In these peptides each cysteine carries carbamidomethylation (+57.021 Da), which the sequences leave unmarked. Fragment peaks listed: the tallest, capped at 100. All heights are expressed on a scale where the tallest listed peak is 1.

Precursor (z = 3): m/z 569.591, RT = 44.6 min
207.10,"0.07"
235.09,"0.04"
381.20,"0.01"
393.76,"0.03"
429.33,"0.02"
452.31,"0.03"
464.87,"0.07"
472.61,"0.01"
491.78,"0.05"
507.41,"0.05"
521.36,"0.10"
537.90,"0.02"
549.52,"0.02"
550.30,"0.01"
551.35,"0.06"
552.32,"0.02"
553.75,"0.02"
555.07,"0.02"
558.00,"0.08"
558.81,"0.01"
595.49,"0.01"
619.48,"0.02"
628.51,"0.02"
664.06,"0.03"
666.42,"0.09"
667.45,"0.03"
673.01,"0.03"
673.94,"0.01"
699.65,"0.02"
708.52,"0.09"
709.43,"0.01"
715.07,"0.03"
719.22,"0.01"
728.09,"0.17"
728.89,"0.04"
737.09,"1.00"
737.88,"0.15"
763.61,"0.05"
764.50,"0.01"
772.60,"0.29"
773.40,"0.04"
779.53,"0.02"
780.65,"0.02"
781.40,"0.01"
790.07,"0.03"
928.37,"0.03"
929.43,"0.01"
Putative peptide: YAGPEDDAAITLAFSK with a calcium ion in place of two protons (+37.947 Da); the site is not settled - 0.90
Source protein: DNA topoisomerase 2-beta (TOP2B, Q02880)
Protein positions: 661-676
Species: Homo sapiens
Observed mass: 1705.751 Da
Ions assigned: 207.10 is a2; 235.09 is b2; 452.31 is y4; 464.87 is b9²⁺; 521.36 is b10²⁺; 537.90 is y10²⁺; 628.51 is b12²⁺; 664.06 is b13²⁺; 666.42 is y6; 667.45 is y6 13C; 708.52 is y13²⁺; 728.09 is y14-H2O²⁺; 737.09 is y14²⁺; 772.60 is y15²⁺; 779.53 is y7; 928.37 is b9; 929.43 is b9 13C

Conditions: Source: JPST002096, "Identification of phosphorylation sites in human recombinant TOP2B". The sample derives from Homo sapiens. Digest: trypsin. Peptide fragmentation: CID. Fragment masses are of low resolution, good to about 0.5 m/z.